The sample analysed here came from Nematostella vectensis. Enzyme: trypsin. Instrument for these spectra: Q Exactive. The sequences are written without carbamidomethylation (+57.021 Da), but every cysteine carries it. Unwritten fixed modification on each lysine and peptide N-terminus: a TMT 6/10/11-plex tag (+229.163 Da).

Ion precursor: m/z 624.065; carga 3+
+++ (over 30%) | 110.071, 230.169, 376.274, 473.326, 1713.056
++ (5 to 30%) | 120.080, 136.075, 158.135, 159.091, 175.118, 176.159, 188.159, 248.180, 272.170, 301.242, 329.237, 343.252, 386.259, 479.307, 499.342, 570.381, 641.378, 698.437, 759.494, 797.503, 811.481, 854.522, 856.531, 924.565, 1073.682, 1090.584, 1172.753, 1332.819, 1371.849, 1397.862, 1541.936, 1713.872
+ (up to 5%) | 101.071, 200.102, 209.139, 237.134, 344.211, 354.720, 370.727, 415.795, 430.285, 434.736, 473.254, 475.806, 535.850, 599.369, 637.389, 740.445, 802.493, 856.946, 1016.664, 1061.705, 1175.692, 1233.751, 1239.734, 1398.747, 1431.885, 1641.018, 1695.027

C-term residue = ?
Lysine, written K.

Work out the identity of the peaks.
376.274 → y_1 +K
473.326 → y_2 +P
415.795 → y_3(2+) +K
1016.664 → y_4 +W
1073.682 → y_5 +G
1172.753 → y_6 +V
1371.849 → y_8 +AQ
329.237 → b_1 +V
386.259 → b_2 +G
499.342 → b_3 +L
570.381 → b_4 +A
698.437 → b_5 +Q
797.503 → b_6 +V
854.522 → b_7 +G
1397.862 → b_9 +WK
301.242 → a_1
101.071 → immonium Q
159.091 → immonium W
230.169 → whole tag

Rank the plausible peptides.
VGLAQVGWKPK
Confidence in the match: near certain